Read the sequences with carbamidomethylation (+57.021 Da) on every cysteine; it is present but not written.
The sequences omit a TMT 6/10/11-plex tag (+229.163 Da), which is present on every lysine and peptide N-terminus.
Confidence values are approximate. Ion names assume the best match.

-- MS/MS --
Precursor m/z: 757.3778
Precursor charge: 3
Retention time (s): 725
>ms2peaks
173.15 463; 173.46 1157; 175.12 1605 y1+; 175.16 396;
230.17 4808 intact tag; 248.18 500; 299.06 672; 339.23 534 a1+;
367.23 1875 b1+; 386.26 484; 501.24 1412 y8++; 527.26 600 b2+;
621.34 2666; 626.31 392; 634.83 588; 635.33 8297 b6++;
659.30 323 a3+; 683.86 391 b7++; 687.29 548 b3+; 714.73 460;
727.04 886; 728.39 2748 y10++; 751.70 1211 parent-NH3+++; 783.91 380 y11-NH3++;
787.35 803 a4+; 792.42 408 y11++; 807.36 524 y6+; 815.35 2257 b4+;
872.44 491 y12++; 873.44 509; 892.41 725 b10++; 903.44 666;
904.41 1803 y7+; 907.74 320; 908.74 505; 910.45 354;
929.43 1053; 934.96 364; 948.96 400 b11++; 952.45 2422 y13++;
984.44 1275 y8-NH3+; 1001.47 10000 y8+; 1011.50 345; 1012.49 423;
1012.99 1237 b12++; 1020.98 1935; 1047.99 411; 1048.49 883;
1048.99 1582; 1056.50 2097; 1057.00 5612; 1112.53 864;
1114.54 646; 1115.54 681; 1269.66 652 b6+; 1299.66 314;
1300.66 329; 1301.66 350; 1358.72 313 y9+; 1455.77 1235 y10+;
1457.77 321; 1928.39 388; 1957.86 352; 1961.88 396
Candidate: HCCQPKPPCCIQAR [99%]
PTMs: only the fixed ones
Precursor mass error: +0.4 ppm
Bonds covered: 12 of 13
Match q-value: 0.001
From protein: Sperm mitochondrial-associated cysteine-rich protein (SMCP, P49901)
Position in protein: 57-70
Cleavage: one end was not made by the enzyme

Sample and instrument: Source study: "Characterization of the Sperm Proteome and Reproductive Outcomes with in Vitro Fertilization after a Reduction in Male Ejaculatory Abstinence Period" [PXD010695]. Sample from Homo sapiens. Recorded for this sample: material: sperm from semen; clinical group: normal. The protease here was trypsin. Acquisition: HCD on Orbitrap Fusion.